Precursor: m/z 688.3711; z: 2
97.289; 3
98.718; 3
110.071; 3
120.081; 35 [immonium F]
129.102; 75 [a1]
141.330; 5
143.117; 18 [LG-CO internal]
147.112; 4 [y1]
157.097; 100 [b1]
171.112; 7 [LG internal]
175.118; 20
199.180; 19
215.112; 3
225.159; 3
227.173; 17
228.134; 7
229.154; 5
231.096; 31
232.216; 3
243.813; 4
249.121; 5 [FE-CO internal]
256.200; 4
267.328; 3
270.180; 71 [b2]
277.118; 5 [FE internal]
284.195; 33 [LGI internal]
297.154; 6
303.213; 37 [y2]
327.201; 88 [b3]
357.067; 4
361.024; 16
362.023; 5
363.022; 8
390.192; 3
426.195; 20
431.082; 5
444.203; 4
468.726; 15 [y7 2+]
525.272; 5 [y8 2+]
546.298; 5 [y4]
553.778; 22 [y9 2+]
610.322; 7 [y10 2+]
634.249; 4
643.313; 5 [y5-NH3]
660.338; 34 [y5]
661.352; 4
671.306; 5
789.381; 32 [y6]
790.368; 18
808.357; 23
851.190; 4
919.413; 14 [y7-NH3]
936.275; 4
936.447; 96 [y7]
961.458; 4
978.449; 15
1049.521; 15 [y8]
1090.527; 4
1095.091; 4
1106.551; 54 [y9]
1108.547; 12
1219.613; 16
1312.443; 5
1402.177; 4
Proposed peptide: [+43.0058]-LLGIFENQDRK, 0.99
PTMs: carbamylation on the N-terminus; Observed mass: 1374.728 Da; Order not fixed by the main ion series: Q8-D9

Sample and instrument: Species of origin: Homo sapiens. Proteins were digested with trypsin. Fragmentation was carried out by HCD.